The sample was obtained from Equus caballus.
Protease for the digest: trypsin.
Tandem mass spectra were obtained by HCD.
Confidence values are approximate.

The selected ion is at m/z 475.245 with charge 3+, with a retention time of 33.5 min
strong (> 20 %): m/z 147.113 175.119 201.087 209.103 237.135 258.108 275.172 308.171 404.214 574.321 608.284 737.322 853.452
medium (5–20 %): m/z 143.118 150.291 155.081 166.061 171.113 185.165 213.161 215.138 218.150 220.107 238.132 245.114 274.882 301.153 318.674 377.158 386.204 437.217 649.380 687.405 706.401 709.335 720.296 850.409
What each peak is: internal-VA-CO (143.118), y1 (147.113), internal-VA (171.113), internal-LV-CO (185.165), internal-AE (201.087), internal-HA (209.103), internal-LV (213.161), y2 (218.150), b2 (237.135), y5(2+) (238.132), internal-AEG (258.108), y3 (275.172), b3 (308.171), y4-H2O (386.204), y4 (404.214), b4 (437.217), y6 (574.321), b6 (608.284), y7 (687.405), b7-NH3 (720.296), b7 (737.322), b8 (850.409)
Top hit: VHAENGELVAEGAK (confidence 99%)
Bonds covered: 11 of 13 | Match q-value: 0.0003 | Observed mass: 1422.713 Da | Residues whose order the peaks leave open: V1-H2, N5-G6